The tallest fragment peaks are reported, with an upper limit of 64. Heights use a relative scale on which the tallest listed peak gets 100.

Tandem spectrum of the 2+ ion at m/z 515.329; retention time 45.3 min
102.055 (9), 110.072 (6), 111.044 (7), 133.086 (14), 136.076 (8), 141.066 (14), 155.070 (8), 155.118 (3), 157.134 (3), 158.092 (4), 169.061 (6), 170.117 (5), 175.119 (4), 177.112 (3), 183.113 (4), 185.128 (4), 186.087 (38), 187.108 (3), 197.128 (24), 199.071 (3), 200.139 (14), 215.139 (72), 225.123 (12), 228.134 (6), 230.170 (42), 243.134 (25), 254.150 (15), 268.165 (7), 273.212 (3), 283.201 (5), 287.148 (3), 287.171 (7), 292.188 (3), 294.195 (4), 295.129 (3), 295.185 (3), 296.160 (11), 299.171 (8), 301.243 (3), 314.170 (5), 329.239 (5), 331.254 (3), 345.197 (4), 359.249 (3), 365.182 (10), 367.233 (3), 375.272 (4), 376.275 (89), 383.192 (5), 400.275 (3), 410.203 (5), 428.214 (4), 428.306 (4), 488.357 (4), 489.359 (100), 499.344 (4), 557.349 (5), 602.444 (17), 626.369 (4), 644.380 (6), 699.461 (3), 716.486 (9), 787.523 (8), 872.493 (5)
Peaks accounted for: y1 = 376.28 | y2 = 489.36 | y3 = 602.44 | y4 = 716.49 | y5 = 787.52 | b2 = 243.13 | b3 = 314.17 | b4 = 428.21 | y1-NH3 = 359.25 | y4-NH3 = 699.46 | b2-H2O = 225.12 | b3-H2O = 296.16 | b4-H2O = 410.20 | a1 = 102.06 | a2 = 215.14 | internal LA-CO = 157.13 | internal AN-CO = 158.09 | internal LA = 185.13 | internal AN = 186.09 | internal NI-CO = 200.14 | internal NI = 228.13 | internal LAN = 299.17 | intact tag = 230.17
Likeliest peptide: ELANILK(+229.16) (high)
Modified residues: a TMT 6/10/11-plex tag on K7 | Formula: C44[13C]4H85N10[15N]O13 | Share of listed intensity explained: 68% | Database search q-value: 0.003 | Order not shown by the fragments: E1-L2

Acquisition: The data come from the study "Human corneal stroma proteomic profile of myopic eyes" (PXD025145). organism=Homo sapiens. Cleaved with trypsin. Acquisition details: instrument Q Exactive, fragmentation HCD.